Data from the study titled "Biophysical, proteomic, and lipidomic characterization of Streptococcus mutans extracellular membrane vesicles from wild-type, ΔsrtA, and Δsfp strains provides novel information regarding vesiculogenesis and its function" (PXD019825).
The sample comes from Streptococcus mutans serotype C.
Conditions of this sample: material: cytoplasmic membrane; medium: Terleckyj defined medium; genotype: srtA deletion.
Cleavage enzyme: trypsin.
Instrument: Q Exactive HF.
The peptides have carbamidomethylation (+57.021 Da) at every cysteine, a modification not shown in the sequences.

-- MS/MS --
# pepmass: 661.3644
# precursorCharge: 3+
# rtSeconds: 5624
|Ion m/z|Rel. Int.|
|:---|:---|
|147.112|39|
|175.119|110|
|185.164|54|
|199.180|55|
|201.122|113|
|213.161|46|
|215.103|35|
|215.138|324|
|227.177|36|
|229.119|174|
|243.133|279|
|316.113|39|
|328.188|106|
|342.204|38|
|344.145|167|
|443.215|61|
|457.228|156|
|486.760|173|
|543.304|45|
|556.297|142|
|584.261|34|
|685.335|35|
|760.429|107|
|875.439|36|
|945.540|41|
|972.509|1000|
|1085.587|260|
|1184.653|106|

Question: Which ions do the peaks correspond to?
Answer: 175.119 (y1), 760.429 (y6), 972.509 (y8), 486.760 (y8++), 1085.587 (y9), 543.304 (y9++), 1184.653 (y10), 243.133 (b2), 342.204 (b3), 457.228 (b4), 685.335 (b6), 215.138 (a2), 185.164 (LV-CO internal), 201.122 (EV-CO internal), 213.161 (LV internal), 215.103 (VD internal), 229.119 (EV internal), 328.188 (VDL internal), 344.145 (EVD internal), 443.215 (VDLD internal)

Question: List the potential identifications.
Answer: LEVDLDLVIPDENKTLR - confident, 99%

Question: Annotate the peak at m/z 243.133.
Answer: m/z 243.133 is b2: the first 2 residues (LE), charge 1+.

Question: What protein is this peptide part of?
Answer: UvrABC system protein A (uvrA, P72481), residues 285 to 301.

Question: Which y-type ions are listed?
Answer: y1, y6, y8, y9 and y10.